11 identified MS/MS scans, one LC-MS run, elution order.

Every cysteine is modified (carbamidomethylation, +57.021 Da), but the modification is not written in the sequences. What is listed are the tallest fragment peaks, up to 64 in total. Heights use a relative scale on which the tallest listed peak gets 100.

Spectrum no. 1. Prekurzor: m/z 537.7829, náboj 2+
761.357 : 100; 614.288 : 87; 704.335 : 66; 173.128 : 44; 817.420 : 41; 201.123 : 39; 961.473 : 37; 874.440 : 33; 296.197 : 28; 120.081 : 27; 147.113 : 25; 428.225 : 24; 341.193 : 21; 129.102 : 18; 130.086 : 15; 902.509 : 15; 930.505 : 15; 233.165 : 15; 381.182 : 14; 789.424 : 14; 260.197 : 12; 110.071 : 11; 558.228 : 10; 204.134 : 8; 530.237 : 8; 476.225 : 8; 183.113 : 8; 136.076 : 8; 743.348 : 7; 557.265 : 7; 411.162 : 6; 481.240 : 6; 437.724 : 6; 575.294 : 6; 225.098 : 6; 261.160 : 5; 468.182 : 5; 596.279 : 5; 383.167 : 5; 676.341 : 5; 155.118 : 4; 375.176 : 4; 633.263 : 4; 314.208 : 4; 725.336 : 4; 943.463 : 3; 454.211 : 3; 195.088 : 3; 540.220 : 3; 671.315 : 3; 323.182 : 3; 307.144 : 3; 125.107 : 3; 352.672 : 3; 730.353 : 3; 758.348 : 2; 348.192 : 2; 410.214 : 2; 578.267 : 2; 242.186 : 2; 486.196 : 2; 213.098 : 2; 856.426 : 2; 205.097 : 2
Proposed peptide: LSLFGESHGK
Estimated probability: 99%
Explained intensity: 70% | Protein: Chorismate synthase (aroC, A0A857DFM8) | Measured neutral mass: 1073.551 Da
Annotated peaks:
110.071	immonium H
120.081	immonium F
129.102	y1-H2O
130.086	y1-NH3
147.113	y1
173.128	a2
183.113	b2-H2O
195.088	internal-HG
201.123	b2
204.134	y2
205.097	internal-FG
225.098	internal-SH
233.165	internal-LF-CO
261.160	internal-LF
296.197	b3-H2O
314.208	b3
323.182	y3-H2O
341.193	y3
348.192	internal-SLF
381.182	y7 2+
410.214	y4-H2O
411.162	internal-GESH
428.225	y4
437.724	y8 2+
481.240	y9 2+
557.265	y5
596.279	y6-H2O
614.288	y6
743.348	y7-H2O
761.357	y7
856.426	y8-H2O
874.440	y8
943.463	y9-H2O
961.473	y9

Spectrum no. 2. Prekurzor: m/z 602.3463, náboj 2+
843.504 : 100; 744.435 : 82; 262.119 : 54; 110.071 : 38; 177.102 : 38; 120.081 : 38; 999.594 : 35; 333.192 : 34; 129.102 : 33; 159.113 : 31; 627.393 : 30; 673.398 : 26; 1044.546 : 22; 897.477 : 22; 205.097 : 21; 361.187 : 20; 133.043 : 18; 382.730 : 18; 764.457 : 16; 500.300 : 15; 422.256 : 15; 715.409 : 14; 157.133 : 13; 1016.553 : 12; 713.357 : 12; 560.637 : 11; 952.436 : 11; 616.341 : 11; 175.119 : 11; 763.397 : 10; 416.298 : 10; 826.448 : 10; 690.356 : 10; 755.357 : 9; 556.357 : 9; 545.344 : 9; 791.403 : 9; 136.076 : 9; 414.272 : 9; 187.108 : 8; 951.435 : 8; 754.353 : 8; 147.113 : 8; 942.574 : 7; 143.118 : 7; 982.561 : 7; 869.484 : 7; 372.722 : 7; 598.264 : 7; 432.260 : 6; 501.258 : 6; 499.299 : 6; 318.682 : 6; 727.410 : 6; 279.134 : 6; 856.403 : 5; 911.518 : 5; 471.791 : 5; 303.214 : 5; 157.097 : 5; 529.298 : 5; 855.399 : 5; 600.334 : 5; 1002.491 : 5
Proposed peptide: GFGVVAQEIRK
Estimated probability: 99%
Explained intensity: 56% | Protein: Chemotaxis protein (GQ588_04745, A0A857DGR5) | Measured neutral mass: 1202.678 Da
Annotated peaks:
120.081	immonium F
129.102	y1-H2O
147.113	y1
157.097	internal-GV
177.102	a2
205.097	b2
262.119	b3
303.214	y2
333.192	a4
361.187	b4
372.722	y6 2+
416.298	y3
422.256	y7 2+
471.791	y8 2+
500.300	y9 2+
529.298	b10 2+
545.344	y4
673.398	y5
727.410	y6-NH3
744.435	y6
843.504	y7
942.574	y8
982.561	y9-NH3
999.594	y9
Looks chimeric with: NLREEALAFHAVRPGK (3+), giving y5 556.357, y6 627.393, b6 713.357, y7 764.457, b8 897.477, y8 911.518, b9 1044.546

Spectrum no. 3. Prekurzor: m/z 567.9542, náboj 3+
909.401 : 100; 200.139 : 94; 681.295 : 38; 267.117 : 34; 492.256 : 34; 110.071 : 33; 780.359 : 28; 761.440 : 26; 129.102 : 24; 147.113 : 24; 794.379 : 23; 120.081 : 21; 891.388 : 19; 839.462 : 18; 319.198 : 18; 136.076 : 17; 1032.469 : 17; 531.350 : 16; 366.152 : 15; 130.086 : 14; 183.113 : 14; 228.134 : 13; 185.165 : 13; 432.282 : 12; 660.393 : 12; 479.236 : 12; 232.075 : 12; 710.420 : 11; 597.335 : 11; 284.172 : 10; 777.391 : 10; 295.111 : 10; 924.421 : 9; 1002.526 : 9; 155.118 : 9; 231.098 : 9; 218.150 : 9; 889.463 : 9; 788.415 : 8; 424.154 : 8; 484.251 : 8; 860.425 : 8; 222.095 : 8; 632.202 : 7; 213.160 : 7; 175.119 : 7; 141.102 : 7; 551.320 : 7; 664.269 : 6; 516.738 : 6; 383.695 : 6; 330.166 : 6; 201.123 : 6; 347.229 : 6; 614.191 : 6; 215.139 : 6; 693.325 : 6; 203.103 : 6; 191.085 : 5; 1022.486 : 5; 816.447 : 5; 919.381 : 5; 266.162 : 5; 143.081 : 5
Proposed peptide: NNHISDIM[Oxidation]TEVITAK
Estimated probability: 99%
Explained intensity: 40% | Protein: MBL fold metallo-hydrolase (GQ588_04805, A0A857DI53) | Measured neutral mass: 1700.841 Da
Annotated peaks:
110.071	immonium H
129.102	y1-H2O
130.086	y1-NH3
147.113	y1
200.139	y2-H2O
201.123	y2-NH3
218.150	y2
319.198	y3
330.166	internal-TEV
366.152	b3
432.282	y4
479.236	b4
531.350	y5
660.393	y6
664.269	b6-NH3
681.295	b6
761.440	y7
794.379	b7

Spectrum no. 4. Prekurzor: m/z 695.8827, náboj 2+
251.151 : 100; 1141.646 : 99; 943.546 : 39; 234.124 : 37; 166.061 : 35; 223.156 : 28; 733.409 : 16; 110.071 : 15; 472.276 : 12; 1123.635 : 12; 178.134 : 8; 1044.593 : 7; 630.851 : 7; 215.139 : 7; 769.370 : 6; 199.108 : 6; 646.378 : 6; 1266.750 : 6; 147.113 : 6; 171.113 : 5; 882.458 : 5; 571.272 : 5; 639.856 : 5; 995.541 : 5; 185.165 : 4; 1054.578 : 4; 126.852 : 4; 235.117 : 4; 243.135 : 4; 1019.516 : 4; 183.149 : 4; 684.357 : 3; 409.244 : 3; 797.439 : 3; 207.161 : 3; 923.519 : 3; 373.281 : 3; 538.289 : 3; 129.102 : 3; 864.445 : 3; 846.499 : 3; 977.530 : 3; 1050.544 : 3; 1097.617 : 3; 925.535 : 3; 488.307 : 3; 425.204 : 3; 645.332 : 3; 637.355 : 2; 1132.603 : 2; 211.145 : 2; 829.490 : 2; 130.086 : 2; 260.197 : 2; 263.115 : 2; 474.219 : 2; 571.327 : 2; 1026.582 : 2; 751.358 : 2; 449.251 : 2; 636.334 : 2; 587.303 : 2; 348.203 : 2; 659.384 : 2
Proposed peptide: VLQNAEVVIYDK
Estimated probability: 90%
Explained intensity: 4% | Protein: uroporphyrinogen-III C-methyltransferase (cobA, A0A857DLD4) | Measured neutral mass: 1389.751 Da
Annotated peaks:
129.102	y1-H2O
130.086	y1-NH3
147.113	y1
185.165	a2
425.204	y3
538.289	y4
637.355	y5
1050.544	y9
Looks chimeric with: LHPTPISGTDLLK (2+), giving b2 251.151, y2 260.197, b3 348.203, y3 373.281, b4 449.251, y4 488.307, y6 646.378, b6 659.384, y7 733.409, y8 846.499, y9 943.546, b10 1019.516, y10 1044.593, b11 1132.603, y11 1141.646

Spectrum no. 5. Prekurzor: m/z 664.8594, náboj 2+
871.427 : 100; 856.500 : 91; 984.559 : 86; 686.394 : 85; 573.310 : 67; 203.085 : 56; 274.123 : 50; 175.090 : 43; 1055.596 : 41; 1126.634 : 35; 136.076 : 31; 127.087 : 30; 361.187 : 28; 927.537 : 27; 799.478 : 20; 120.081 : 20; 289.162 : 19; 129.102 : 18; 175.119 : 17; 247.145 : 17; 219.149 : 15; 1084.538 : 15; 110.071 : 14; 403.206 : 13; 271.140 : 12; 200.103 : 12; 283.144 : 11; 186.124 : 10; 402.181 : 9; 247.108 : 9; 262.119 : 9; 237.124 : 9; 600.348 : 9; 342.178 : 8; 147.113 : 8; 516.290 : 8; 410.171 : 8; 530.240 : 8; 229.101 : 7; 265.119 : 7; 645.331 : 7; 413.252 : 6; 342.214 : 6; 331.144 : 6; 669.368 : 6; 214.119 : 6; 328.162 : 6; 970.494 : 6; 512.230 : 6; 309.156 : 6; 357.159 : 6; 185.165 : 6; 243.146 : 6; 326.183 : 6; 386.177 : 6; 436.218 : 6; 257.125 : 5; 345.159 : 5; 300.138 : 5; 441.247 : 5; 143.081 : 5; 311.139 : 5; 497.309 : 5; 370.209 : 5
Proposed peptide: AMAAGAGIIGINNR
Estimated probability: 99%
Explained intensity: 61% | Protein: Indole-3-glycerol phosphate synthase (trpC, A0A857DIX1) | Measured neutral mass: 1327.704 Da
Annotated peaks:
143.081	internal-AA
175.090	a2
175.119	y1
200.103	internal-AAG
203.085	b2
257.125	internal-AGAG
271.140	internal-AAGA
274.123	b3
289.162	y2
331.144	internal-MAAG
342.178	internal-INN
345.159	b4
386.177	y3-NH3
402.181	b5
403.206	y3
512.230	b7-H2O
516.290	y4
530.240	b7
573.310	y5
669.368	y6-NH3
686.394	y6
799.478	y7
856.500	y8
927.537	y9
984.559	y10
1055.596	y11
1126.634	y12
Looks chimeric with: VFNVPEQLDNR (2+), giving b2 247.145, b3 361.187, y5 645.331, y7 871.427, y8 970.494, y9 1084.538

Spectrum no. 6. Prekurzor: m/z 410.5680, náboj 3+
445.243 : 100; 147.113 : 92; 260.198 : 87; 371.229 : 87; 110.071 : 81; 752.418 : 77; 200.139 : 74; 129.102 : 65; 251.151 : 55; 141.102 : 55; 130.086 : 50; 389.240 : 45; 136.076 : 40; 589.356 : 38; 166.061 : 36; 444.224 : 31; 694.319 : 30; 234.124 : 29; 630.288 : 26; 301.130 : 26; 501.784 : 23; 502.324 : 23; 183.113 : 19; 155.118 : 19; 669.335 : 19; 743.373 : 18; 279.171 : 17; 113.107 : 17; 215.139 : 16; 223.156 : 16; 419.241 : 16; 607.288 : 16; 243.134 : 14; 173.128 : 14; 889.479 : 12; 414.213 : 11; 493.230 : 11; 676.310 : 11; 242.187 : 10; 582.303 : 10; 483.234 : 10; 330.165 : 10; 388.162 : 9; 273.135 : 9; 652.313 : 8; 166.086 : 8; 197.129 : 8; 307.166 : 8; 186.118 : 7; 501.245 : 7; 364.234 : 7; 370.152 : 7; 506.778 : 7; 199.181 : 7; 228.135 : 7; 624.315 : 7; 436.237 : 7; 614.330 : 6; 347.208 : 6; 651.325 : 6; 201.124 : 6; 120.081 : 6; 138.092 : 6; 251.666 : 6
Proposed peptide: NLIHYSIELK
Estimated probability: 99%
Explained intensity: 73% | Protein: Aminopeptidase (GQ588_09355, A0A857DKB3) | Measured neutral mass: 1228.682 Da
Annotated peaks:
110.071	immonium H
129.102	y1-H2O
130.086	y1-NH3
136.076	immonium Y
147.113	y1
173.128	internal-SI-CO
183.113	internal-SI-H2O
186.118	y3-H2O 2+
200.139	a2
201.124	internal-SI
215.139	internal-IE-CO
223.156	internal-IH-CO
228.135	b2
242.187	y2-H2O
243.134	internal-IE
251.151	internal-IH
251.666	y4 2+
260.198	y2
273.135	internal-HY-CO
301.130	internal-HY
330.165	internal-SIE
364.234	internal-LIH
370.152	internal-HYS-H2O
371.229	y3-H2O
388.162	internal-HYS
389.240	y3
414.213	internal-IHY
436.237	y7-H2O 2+
445.243	y7 2+
493.230	internal-YSIE
501.245	internal-IHYS
501.784	y8 2+
502.324	y4
589.356	y5
624.315	b5-NH3
752.418	y6
889.479	y7

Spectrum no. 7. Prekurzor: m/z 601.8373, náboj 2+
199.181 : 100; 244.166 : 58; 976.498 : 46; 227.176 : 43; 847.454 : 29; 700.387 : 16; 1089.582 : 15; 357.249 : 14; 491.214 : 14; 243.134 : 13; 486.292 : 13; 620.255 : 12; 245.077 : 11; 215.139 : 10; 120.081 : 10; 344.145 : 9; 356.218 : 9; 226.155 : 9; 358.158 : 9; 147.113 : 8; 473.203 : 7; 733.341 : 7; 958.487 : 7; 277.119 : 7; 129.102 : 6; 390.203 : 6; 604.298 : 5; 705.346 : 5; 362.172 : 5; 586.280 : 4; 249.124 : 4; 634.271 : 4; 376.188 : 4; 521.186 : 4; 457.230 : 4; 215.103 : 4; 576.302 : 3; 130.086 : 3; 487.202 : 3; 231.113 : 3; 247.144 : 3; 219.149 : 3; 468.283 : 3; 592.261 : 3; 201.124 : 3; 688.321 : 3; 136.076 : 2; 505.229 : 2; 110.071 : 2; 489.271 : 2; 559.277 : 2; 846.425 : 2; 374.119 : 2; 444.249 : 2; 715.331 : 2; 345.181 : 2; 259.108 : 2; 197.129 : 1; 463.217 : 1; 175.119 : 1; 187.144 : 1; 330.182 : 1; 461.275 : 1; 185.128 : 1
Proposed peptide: ILEFVDELPK
Estimated probability: 99%
Explained intensity: 84% | Protein: AMP-binding protein (GQ588_08045, A0A857DJP8) | Measured neutral mass: 1201.660 Da
Annotated peaks:
120.081	immonium F
129.102	y1-H2O
130.086	y1-NH3
147.113	y1
199.181	a2
215.103	internal-VD
215.139	internal-LE-CO
219.149	internal-FV-CO
226.155	y2-H2O
227.176	b2
243.134	internal-LE
244.166	y2
245.077	internal-DE
247.144	internal-FV
249.124	internal-EF-CO
259.108	internal-EF-H2O
277.119	internal-EF
344.145	internal-VDE
356.218	b3
357.249	y3
358.158	internal-DEL
362.172	internal-FVD
376.188	internal-EFV
390.203	internal-LEF
457.230	internal-VDEL
468.283	y4-H2O
486.292	y4
489.271	internal-LEFV
491.214	internal-EFVD
700.387	y6
846.425	b7
847.454	y7
958.487	y8-H2O
976.498	y8
1089.582	y9

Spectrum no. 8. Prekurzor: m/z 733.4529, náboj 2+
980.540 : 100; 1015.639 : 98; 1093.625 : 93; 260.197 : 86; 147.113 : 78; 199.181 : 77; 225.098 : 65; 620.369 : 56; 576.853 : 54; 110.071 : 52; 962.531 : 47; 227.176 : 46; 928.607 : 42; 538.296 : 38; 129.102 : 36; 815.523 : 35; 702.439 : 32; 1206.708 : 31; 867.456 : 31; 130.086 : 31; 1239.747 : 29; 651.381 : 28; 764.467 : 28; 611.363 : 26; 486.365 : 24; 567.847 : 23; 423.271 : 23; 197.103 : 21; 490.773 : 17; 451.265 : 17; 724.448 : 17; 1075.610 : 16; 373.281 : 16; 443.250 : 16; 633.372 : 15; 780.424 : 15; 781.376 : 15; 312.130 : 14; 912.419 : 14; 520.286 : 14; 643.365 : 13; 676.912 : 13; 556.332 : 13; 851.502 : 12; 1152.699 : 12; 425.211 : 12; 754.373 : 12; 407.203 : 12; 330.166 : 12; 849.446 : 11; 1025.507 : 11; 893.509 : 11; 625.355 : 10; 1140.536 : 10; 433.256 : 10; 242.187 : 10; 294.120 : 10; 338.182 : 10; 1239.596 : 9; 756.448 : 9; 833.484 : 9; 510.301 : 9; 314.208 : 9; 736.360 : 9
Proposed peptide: ILSHSLLSELIIK
Estimated probability: 99%
Explained intensity: 86% | Protein: Putative beta-lysine N-acetyltransferase (ablB, A0A857DGP5) | Measured neutral mass: 1464.891 Da
Annotated peaks:
110.071	immonium H
129.102	y1-H2O
130.086	y1-NH3
147.113	y1
197.103	internal-SH-CO
199.181	a2
225.098	internal-SH
227.176	b2
242.187	y2-H2O
260.197	y2
294.120	internal-SHS-H2O
312.130	internal-SHS
314.208	b3
330.166	internal-LSE
338.182	internal-LSH
373.281	y3
423.271	a4
433.256	b4-H2O
443.250	internal-LLSE
451.265	b4
486.365	y4
490.773	b9 2+
510.301	a5
520.286	b5-H2O
538.296	b5
567.847	y10-H2O 2+
576.853	y10 2+
611.363	y11-H2O 2+
620.369	y11 2+
633.372	b6-H2O
651.381	b6
676.912	y12 2+
702.439	y6
724.448	prec-H2O 2+
764.467	b7
815.523	y7
833.484	b8-H2O
851.502	b8
928.607	y8
962.531	b9-H2O
980.540	b9
1015.639	y9
1075.610	b10-H2O
1093.625	b10
1152.699	y10
1206.708	b11
Looks chimeric with: LIVDLMYEGGISR (2+), giving y8 912.419, y9 1025.507, y10 1140.536, y11 1239.596

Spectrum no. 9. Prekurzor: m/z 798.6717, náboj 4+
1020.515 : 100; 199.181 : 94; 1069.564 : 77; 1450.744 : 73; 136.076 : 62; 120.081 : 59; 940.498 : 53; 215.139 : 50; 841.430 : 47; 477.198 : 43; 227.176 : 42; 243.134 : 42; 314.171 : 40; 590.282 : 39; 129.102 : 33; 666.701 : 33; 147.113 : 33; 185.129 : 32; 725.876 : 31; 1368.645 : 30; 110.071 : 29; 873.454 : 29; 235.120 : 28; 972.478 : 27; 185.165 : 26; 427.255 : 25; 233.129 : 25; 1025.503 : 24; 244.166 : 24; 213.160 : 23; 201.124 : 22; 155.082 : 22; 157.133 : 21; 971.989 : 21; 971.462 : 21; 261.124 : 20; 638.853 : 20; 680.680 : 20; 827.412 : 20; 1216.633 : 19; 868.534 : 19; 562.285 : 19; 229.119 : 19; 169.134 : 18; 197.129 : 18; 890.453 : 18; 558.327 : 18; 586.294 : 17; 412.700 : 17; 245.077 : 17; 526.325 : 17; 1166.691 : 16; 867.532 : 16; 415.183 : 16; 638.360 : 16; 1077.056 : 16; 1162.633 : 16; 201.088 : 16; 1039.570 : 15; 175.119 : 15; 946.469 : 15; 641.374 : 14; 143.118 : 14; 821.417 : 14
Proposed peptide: LAELVEDAVVIPYSEIPHFPVSTVTGHSGK
Estimated probability: 99%
Explained intensity: 68% | Protein: Purine nucleoside phosphorylase (GQ588_07020, A0A857DGG7) | Measured neutral mass: 3190.658 Da
Annotated peaks:
110.071	immonium H
120.081	immonium F
129.102	y1-H2O
136.076	immonium Y
147.113	y1
157.133	a2
169.134	internal-PV-CO
185.129	b2
185.165	internal-LV-CO
197.129	internal-PV
201.088	internal-AE
201.124	internal-TV
213.160	internal-LV
215.139	internal-EL-CO
229.119	internal-VE
233.129	internal-PY-CO
235.120	internal-PH
243.134	internal-EL
245.077	internal-ED
261.124	internal-PY
314.171	b3
415.183	internal-VEDA
427.255	b4
477.198	internal-PYSE
526.325	b5
586.294	y6
590.282	internal-PYSEI
680.680	y19 3+
725.876	y14 2+
841.430	b8
890.453	y17 2+
940.498	b9
971.989	y18 2+
1020.515	y19 2+
1039.570	b10
1069.564	y11
1077.056	y20 2+
1216.633	y12
1450.744	y14

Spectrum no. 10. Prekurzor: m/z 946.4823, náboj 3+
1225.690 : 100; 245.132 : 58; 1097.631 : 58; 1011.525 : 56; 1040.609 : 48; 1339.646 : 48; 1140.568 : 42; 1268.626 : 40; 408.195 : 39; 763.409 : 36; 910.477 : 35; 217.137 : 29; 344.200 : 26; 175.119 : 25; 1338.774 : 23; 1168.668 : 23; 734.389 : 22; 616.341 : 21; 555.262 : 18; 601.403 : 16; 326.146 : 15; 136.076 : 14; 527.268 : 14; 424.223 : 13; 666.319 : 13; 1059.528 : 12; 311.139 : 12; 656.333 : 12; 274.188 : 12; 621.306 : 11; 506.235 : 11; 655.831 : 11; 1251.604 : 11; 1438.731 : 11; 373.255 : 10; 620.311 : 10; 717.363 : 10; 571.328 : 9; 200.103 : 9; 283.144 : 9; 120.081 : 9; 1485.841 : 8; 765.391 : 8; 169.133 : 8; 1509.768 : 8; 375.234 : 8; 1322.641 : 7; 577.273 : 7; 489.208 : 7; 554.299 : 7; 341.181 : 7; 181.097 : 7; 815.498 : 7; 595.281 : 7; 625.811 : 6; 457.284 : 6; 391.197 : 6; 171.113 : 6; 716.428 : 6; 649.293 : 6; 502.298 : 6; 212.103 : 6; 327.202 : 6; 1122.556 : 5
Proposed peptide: LMVLNYPNNPTAAVAQETFFNEVVR
Estimated probability: 99%
Explained intensity: 52% | Protein: Aminotransferase class I/II-fold pyridoxal phosphate-dependent enzyme (GQ588_06330, A0A857DIH8) | Measured neutral mass: 2836.425 Da
Annotated peaks:
120.081	immonium F
136.076	immonium Y
171.113	internal-AV
175.119	y1
200.103	internal-AQ
212.103	internal-PN
217.137	a2
245.132	b2
274.188	y2
326.146	internal-PNN
327.202	internal-VLN
341.181	internal-PTAA
344.200	b3
373.255	y3
391.197	internal-LNY
457.284	b4
489.208	internal-NYPN
502.298	y4
554.299	b5-NH3
571.328	b5
595.281	internal-PNNPTA
616.341	y5
625.811	y10-H2O 2+
717.363	b6-NH3
734.389	b6
763.409	y6
910.477	y7
1011.525	y8
1059.528	b9
1122.556	y9-H2O
1140.568	y9
1251.604	y10-NH3
1268.626	y10
1322.641	y11-NH3
1438.731	y12
1509.768	y13
Looks chimeric with: MIYFIGAGPGAVDLITVR (2+), giving y3 375.234, b3 408.195, b4 555.262, y5 601.403, y6 716.428, y7 815.498, y10 1040.609, y11 1097.631, y12 1168.668, y13 1225.690, y14 1338.774, y15 1485.841

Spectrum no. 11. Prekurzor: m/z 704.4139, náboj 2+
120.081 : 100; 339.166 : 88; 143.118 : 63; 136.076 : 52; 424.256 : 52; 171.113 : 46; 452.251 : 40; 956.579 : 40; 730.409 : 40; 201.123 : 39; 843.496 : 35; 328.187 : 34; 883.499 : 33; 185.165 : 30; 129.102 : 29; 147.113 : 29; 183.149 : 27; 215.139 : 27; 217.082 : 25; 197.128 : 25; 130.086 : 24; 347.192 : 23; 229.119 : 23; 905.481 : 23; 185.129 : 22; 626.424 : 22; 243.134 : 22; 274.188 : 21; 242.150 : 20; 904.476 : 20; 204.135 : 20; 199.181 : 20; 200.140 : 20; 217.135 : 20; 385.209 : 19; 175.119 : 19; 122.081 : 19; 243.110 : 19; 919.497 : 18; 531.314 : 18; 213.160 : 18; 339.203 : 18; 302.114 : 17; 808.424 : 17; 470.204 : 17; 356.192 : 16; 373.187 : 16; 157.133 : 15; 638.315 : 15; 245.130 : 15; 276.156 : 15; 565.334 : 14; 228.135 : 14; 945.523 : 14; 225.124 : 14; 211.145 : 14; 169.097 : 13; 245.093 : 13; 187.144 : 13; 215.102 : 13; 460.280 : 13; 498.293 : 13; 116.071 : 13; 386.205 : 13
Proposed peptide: [Gln->pyro-Glu]-QLNILINQLEVK
Estimated probability: 99%
Explained intensity: 28% | Protein: Acetyl-CoA decarbonylase/synthase complex subunit delta (GQ588_00925, A0A857DGD6) | Measured neutral mass: 1406.813 Da
Annotated peaks:
129.102	y1-H2O
130.086	y1-NH3
147.113	y1
197.128	a2
225.124	b2
339.166	b3
356.192	internal-INQ
424.256	a4
452.251	b4
565.334	b5
730.409	y6
843.496	y7
956.579	y8

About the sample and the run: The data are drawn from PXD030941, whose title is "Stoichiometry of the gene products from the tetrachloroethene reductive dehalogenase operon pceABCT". Organism of origin: Dehalobacter restrictus. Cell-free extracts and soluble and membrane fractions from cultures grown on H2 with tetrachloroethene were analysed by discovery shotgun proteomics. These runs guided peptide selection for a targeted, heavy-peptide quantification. Proteolytic enzyme: trypsin. Mass spectrometer: Orbitrap Exploris 480. Fragmentation method: HCD.